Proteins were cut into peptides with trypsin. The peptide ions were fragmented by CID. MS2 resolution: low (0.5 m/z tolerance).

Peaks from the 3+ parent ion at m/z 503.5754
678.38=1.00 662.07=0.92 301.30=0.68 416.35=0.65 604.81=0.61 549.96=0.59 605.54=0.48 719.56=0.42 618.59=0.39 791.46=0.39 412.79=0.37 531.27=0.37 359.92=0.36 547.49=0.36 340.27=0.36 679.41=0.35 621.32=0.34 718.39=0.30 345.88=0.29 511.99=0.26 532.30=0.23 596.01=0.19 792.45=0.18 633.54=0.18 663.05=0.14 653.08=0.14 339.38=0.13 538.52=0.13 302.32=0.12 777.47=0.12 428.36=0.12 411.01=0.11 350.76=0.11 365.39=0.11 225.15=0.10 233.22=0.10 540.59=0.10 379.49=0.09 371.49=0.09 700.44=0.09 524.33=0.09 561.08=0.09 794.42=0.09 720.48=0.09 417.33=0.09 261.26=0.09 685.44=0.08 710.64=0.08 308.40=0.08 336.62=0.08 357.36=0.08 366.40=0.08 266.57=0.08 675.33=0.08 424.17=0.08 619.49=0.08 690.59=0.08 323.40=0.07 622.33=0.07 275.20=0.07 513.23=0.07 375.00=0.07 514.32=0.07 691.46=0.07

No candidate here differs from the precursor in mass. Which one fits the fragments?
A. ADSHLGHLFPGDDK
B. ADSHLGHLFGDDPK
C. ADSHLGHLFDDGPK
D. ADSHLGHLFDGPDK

C fits best. Number of matched b and y ions: 15 for A, 15 for B, 18 for C and 15 for D.

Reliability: very strong
Fragment assignments: y3 (301.30), b7-H2O(2+) (350.76), b7(2+) (359.92), y11(3+) (412.79), y4 or b8(2+) (416.35), b5 (524.33), y5 (531.27), b10(2+) (547.49), y10(2+) (549.96), b11-H2O(2+) (596.01), b11(2+) (604.81), y11(2+) (618.59), b12(2+) (633.54), y12(2+) (662.07), y6 (678.38), y6 M+1 (679.41), b7 (718.39), y13(2+) (719.56), y7 (791.46), y7 M+1 (792.45)